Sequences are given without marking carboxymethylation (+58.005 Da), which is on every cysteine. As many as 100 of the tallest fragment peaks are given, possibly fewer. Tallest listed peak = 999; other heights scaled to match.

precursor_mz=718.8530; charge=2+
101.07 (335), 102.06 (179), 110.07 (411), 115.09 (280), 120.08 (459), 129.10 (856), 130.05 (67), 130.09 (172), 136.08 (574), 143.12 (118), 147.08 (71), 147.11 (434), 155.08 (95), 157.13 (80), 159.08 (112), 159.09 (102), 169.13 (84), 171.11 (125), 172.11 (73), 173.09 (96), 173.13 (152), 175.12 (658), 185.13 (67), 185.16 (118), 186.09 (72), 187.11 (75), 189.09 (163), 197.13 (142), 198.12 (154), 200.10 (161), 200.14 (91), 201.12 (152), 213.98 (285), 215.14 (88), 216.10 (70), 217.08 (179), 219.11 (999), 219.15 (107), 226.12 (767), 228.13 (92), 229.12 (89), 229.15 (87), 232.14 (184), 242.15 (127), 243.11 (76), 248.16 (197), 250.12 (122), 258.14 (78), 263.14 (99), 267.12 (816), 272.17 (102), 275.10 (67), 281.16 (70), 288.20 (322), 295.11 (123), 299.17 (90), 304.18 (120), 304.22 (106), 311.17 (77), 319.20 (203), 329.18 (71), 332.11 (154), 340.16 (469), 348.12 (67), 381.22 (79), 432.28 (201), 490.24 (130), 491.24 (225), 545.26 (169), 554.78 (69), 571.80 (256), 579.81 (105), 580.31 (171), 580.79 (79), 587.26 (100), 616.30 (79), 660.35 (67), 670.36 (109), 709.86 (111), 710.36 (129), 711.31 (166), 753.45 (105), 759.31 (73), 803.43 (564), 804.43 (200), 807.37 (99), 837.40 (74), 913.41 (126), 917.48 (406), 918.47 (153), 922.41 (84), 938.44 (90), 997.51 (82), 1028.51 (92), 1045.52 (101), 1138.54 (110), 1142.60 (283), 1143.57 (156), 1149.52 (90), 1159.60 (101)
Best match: YMPQNPCIIATK - very high
Modifications: only the fixed ones; Molecular formula: C63H101N15O19S2; Error: +5.2 ppm; Bonds covered: 8 of 11; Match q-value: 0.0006; Neutral mass: 1435.691 Da; Order not shown by the fragments: Y1-M2, P6-I8
Matched peaks:
y1-H2O	129.10
a2	267.12
imm Y	136.08
y7	803.43
PQN internal	340.16
y1	147.11
y8	917.48
imm Q	101.07
y10	1142.60
y10²⁺	571.80
y3	319.20
y4	432.28
y2	248.16
y1-NH3	130.09
PQNPCI internal	711.31
b2	295.11
y9	1045.52
y9-NH3	1028.51

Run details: Organisms in this study: Callithrix jacchus and Mus musculus. Postsynaptic density purified by differential and sucrose gradient centrifugation; reduction, carboxymethylation, desalting, trypsin digestion; nano-LC C18 250 min gradient on Q Exactive HF-X, positive mode, top-10 data-dependent acquisition, label-free quantification. Experimental condition: health: normal; time: adult; extract: postsynaptic density fraction. Digestion of the proteins employed trypsin. Setup: Q Exactive HF-X, HCD.